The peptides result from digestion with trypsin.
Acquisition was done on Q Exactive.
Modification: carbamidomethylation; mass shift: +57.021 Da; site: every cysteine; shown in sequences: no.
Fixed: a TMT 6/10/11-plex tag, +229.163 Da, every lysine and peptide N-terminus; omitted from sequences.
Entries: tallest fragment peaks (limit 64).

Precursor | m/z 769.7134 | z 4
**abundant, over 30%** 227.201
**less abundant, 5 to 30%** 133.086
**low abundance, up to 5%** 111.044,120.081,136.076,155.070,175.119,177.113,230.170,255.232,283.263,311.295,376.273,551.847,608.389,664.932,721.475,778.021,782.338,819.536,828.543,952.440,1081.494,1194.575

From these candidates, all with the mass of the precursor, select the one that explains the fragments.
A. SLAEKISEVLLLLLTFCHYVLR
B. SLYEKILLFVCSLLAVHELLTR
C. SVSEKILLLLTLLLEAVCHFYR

Candidate C: SVSEKILLLLTLLLEAVCHFYR. Matched b and y ions by option: 1 for A, 1 for B and 11 for C.

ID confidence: good
Fragment matches:
  120.081 immonium F
  136.076 immonium Y
  175.119 y1
  230.170 intact tag
  551.847 b6²⁺
  608.389 b7²⁺
  664.932 b8²⁺
  721.475 b9²⁺
  778.021 b10²⁺
  782.338 y5
  819.536 b11-H2O²⁺
  828.543 b11²⁺
  952.440 y7
  1081.494 y8
  1194.575 y9